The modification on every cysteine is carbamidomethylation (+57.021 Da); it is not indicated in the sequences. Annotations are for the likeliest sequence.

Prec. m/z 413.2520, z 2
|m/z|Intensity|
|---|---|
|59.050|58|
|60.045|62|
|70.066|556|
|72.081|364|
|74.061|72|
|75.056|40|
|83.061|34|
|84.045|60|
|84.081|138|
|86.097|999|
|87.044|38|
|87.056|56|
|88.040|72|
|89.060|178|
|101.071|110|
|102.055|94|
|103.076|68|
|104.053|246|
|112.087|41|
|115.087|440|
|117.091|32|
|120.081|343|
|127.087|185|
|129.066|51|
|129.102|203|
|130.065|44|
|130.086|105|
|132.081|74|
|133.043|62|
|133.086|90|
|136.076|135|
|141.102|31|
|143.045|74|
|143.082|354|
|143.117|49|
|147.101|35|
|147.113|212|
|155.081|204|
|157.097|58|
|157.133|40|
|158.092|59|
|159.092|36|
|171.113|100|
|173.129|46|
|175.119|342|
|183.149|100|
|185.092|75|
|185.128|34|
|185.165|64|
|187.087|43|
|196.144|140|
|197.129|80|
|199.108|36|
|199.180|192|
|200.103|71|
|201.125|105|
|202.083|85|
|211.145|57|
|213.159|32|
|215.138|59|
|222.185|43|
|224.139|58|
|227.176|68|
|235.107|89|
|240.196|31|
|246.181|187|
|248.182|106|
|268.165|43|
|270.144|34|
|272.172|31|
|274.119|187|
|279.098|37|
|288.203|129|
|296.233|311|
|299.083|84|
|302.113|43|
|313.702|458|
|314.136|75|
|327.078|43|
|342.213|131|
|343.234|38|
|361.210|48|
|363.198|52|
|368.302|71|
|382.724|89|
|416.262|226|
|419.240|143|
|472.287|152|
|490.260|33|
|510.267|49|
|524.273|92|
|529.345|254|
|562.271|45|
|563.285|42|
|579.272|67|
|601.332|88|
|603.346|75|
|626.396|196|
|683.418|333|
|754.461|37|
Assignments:
m/z 175.119: y1
m/z 288.203: y2
m/z 416.262: y3
m/z 529.345: y4
m/z 626.396: y5
m/z 313.702: y5^2+
m/z 683.418: y6
m/z 342.213: y6^2+
m/z 754.461: y7
m/z 143.082: b2
m/z 200.103: b3
m/z 158.092: y1-17
m/z 115.087: a2
m/z 268.165: internal GPL
m/z 70.066: imm. P
m/z 84.045: imm. Q-17
m/z 86.097: imm. L/I
m/z 101.071: imm. Q
m/z 112.087: imm. R-17
Rank 1: AAGPLQLR
Certainty: confident
Next best: none found
PTMs: none
Monoisotopic mass: 824.4868 Da
Precursor error: +3.2 ppm
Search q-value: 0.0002
From protein: Proteasome subunit beta type-1 (PSMB1, P20618)
Protein's organism: Homo sapiens
Precursor neutral mass: 824.489 Da
Stretches of unproven order: none

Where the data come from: The sample is from Homo sapiens. Digestion was done with trypsin. Fragmentation by HCD; spectra measured on Q Exactive HF.